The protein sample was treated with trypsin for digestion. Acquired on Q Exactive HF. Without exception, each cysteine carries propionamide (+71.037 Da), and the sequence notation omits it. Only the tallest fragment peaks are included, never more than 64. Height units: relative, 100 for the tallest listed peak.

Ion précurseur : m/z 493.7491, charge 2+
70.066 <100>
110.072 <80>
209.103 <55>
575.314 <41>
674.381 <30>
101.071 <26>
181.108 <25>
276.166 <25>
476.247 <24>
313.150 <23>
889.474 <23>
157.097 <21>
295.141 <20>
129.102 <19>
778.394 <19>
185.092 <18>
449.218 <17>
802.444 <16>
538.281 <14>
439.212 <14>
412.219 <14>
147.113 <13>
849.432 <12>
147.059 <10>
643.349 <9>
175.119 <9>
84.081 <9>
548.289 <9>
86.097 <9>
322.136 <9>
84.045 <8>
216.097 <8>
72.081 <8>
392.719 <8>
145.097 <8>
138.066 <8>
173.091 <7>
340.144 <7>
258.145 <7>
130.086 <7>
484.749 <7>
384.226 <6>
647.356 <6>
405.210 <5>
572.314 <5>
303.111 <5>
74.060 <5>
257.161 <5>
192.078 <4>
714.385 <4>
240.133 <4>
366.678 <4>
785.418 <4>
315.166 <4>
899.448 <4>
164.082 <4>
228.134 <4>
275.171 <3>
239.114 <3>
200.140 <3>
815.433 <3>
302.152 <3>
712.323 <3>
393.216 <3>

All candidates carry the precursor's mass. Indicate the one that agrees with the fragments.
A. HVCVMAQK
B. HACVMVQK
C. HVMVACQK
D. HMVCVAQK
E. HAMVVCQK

E, peptide HAMVVCQK. Matches (b and y ions) = 4 for A, 6 for B, 6 for C, 4 for D and 12 for E.

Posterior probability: 99%
Ion assignments:
imm H	110.072
b(2)	209.103
imm Q	101.071
a(2)	181.108
y(1)-18	129.102
y(6)	778.394
y(3)	449.218
b(5)	538.281
b(4)	439.212
y(1)	147.113
y(7)	849.432
imm K-17	84.081
y(4)	548.289
b(3)-18	322.136
imm Q-17	84.045
imm V	72.081
b(3)	340.144
y(2)-17	258.145
y(1)-17	130.086
p-18^2	484.749
y(5)	647.356
y(2)-18	257.161
y(2)	275.171
internal AMV	302.152
b(6)	712.323